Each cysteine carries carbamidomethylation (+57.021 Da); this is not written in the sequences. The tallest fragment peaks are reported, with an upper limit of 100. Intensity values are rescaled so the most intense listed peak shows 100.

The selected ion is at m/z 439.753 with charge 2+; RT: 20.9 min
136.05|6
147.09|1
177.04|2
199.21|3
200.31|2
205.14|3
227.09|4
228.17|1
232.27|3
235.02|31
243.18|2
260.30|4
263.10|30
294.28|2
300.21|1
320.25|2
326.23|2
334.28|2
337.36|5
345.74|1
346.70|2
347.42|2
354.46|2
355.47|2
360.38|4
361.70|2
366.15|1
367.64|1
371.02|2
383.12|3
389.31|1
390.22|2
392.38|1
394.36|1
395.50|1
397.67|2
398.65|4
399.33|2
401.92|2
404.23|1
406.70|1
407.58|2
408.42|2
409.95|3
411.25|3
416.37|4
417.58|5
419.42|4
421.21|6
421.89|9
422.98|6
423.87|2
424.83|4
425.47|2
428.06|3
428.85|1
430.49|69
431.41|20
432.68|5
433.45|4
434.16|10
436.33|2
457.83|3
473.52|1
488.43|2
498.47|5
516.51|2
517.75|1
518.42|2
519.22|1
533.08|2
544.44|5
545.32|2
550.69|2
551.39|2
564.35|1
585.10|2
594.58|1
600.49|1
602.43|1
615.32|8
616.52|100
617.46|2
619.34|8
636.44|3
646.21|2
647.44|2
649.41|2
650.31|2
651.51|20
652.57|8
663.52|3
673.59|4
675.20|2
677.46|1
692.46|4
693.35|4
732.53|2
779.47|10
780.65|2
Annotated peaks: 260.30 = y2+ +LK, 616.52 = y6+, 779.47 = y7+ +Y, 263.10 = b2+ +VY, 334.28 = b3+ +A, 619.34 = b6+ +IDG, 732.53 = b7+ +L, 243.18 = y2-NH3+, 235.02 = a2+, 430.49 = parent-H2O++, 136.05 = Y immonium, 617.46 = y6+ isotope, 780.65 = y7+ isotope
Shortlist:
- VYAIDGLK - 30%
- VYPASTLK - 30%
The evidence is split between these peptides.
Observed mass: 877.491 Da

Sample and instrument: enzyme=trypsin. Tandem mass spectra were obtained on LTQ Orbitrap. Fragment m/z values are accurate only to about 0.5.